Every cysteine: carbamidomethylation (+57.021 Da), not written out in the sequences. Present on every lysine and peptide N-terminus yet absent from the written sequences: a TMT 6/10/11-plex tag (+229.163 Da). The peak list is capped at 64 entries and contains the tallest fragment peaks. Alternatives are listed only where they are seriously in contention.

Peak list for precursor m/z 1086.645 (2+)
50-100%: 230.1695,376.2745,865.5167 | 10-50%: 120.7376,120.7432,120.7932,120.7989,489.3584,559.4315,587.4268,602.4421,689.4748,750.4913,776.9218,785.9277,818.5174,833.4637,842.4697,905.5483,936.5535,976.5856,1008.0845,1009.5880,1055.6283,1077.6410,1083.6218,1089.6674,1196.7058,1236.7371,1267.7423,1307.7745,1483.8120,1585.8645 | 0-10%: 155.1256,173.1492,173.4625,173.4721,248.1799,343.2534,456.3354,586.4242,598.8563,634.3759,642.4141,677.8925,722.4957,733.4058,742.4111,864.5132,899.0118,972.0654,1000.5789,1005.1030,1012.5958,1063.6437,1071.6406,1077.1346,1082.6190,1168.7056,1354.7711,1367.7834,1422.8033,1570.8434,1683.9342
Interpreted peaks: 376.2745 y1 +K, 489.3584 y2 +I, 602.4421 y3 +L, 689.4748 y4 +S, 818.5174 y5 +E, 905.5483 y6 +S, 976.5856 y7 +A, 1089.6674 y8 +I, 1236.7371 y9 +F, 1307.7745 y10 +A, 1422.8033 y11 +D, 1585.8645 y12 +Y, 587.4268 b1 +K, 750.4913 b2 +Y, 865.5167 b3 +D, 936.5535 b4 +A, 1083.6218 b5 +F, 1196.7058 b6 +I, 598.8563 b6++, 1267.7423 b7 +A, 634.3759 b7++, 1354.7711 b8 +S, 677.8925 b8++, 1483.8120 b9 +E, 742.4111 b9++, 1570.8434 b10 +S, 785.9277 b10++, 1683.9342 b11 +L, 842.4697 b11++, 899.0118 b12++ +I, 733.4058 b9-H2O++, 776.9218 b10-H2O++, 833.4637 b11-H2O++, 559.4315 a1, 722.4957 a2, 1055.6283 a5, 1168.7056 a6, 1077.6410 p-H2O++, 230.1695 cleaved tag
Possible peptides:
* KYDAFIASESLIK	0.99
Mods: only the fixed ones
Molecular formula: C93[13C]12H169N18[15N]3O27
Matched intensity: 80%
From protein: Ribosomal protein (CTHT_0023560, G0S4Z9)
Location: 106-118
Order taken from the database: none

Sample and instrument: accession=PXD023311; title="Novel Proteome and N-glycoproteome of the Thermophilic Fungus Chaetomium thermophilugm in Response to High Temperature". Taxon: Thermochaetoides thermophila. The sample: strain: CGMCC 3.17990; material: mycelium; medium: CCM medium; time: 3 days growth; temperature: 30, 50 and 55 °C mixed in one TMT set; fraction: 13. Digestion enzyme: trypsin. How were the spectra acquired? On Q Exactive Plus, using HCD.